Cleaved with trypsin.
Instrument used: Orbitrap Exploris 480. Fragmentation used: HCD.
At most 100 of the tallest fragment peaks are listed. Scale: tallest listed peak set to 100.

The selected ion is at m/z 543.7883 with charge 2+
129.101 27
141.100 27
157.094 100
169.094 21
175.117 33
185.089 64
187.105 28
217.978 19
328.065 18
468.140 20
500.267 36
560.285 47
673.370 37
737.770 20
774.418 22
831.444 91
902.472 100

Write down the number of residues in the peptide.
Its length is 10 residues.

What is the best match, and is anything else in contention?
SPAGTLTFHR, probability 99%

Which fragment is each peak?
y1 = 175.117; y4 = 560.285; y5 = 673.370; y6 = 774.418; y7 = 831.444; y8 = 902.472; y9²⁺ = 500.267; b2 = 185.089; a2 = 157.094; PA-CO internal = 141.100; PA internal = 169.094

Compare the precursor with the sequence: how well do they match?
The calculated m/z is 543.7882, so the error is +0.2 ppm.